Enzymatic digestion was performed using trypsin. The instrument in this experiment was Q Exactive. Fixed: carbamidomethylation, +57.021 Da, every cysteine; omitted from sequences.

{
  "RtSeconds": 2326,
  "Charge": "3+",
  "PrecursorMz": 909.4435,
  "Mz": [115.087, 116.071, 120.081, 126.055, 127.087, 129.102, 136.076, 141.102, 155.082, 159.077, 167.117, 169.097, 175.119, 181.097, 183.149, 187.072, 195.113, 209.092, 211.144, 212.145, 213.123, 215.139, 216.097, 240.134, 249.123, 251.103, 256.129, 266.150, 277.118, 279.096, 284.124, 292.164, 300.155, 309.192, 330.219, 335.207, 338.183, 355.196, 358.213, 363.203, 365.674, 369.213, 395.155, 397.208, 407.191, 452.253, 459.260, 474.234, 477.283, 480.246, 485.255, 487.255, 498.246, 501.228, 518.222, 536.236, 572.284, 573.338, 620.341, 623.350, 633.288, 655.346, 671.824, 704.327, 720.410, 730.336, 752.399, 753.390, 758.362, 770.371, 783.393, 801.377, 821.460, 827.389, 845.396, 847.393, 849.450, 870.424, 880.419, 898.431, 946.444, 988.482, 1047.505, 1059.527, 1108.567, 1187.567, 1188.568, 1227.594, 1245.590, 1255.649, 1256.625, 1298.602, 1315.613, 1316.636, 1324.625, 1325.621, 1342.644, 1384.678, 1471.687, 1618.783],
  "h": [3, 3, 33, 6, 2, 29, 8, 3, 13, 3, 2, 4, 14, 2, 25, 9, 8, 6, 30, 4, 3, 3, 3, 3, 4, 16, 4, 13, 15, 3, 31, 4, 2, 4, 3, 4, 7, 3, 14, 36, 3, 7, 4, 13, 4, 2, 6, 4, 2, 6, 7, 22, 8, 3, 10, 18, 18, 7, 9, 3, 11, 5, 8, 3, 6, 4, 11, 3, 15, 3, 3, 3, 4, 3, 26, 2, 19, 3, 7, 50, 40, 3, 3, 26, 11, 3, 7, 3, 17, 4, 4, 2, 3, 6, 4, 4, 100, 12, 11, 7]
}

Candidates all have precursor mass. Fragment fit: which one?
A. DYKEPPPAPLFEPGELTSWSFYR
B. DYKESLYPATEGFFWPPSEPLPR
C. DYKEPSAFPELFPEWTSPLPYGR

Best fit: A

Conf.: almost certain, 99%
Interpreted peaks:
* 120.081 = imm(F)
* 127.087 = internal-PG-28
* 136.076 = imm(Y)
* 141.102 = internal-PA-28
* 155.082 = internal-PG
* 159.077 = internal-GE-28
* 167.117 = internal-PP-28
* 169.097 = internal-PA
* 175.119 = y(1)
* 183.149 = internal-PL-28
* 187.072 = internal-GE
* 195.113 = internal-PP
* 211.144 = internal-PL
* 215.139 = internal-LT
* 249.123 = internal-FE-28
* 251.103 = a(2)
* 266.150 = internal-PPA
* 277.118 = internal-FE
* 279.096 = b(2)
* 284.124 = internal-EPG
* 292.164 = internal-YK
* 300.155 = internal-GEL
* 338.183 = y(2)
* 355.196 = internal-KEP
* 358.213 = internal-PLF
* 363.203 = internal-PPPA
* 365.674 = b(6)^2
* 397.208 = internal-PGEL
* 407.191 = b(3)
* 452.253 = internal-KEPP
* 485.255 = y(3)
* 487.255 = internal-PLFE
* 498.246 = b(9)^2
* 518.222 = b(4)-18
* 536.236 = b(4)
* 572.284 = y(4)
* 573.338 = internal-PPPAPL
* 633.288 = b(5)
* 655.346 = internal-PAPLFE
* 671.824 = y(11)^2
* 730.336 = b(6)
* 758.362 = y(5)
* 827.389 = b(7)
* 845.396 = y(6)
* 880.419 = b(8)-18
* 898.431 = b(8)
* 946.444 = y(7)
* 1059.527 = y(8)
* 1108.567 = b(10)
* 1188.568 = y(9)
* 1245.590 = y(10)
* 1324.625 = y(11)-18
* 1325.621 = y(11)-17
* 1342.644 = y(11)
* 1384.678 = b(12)
* 1471.687 = y(12)